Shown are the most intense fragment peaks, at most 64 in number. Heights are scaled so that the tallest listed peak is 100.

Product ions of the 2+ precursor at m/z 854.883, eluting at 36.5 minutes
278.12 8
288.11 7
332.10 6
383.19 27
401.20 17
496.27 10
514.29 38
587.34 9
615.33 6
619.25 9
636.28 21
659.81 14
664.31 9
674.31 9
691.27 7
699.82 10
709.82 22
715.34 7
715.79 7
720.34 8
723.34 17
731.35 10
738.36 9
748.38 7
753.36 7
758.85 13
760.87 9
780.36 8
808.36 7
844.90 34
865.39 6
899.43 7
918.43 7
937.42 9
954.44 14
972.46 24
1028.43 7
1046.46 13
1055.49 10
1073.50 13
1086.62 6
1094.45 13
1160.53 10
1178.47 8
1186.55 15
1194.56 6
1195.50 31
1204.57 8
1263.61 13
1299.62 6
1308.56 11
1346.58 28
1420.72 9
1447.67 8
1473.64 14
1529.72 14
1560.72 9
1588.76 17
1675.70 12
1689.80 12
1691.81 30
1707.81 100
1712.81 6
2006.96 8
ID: GETLITNDGATMLNQM (0.99)
Modifications: none; Formula: C69H117N19O27S2; Matched intensity: 36%; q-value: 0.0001; Source protein: T-complex protein 1 subunit delta (PDIGIT_LOCUS4559, A0A9W4U8Y1)
Peak labels: {"y2": 278.12, "b3": 288.11, "b4-H2O": 383.19, "b4": 401.20, "b5-H2O": 496.27, "b5": 514.29, "a6": 587.34, "b6": 615.33, "y5-NH3": 619.25, "y5": 636.28, "y7": 808.36, "y8": 865.39, "b10-H2O": 954.44, "b10": 972.46, "b11-H2O": 1055.49, "b11": 1073.50, "y10": 1094.45, "y11-NH3": 1178.47, "b12-H2O": 1186.55, "y11": 1195.50, "b12": 1204.57, "b13-H2O": 1299.62, "y12": 1308.56}

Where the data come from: The specimen is from Periconia digitata. Recorded for this sample: strain: Y3 (CNCM I-4278); material: mycelium. enzyme=trypsin. The peptides were measured on timsTOF Pro.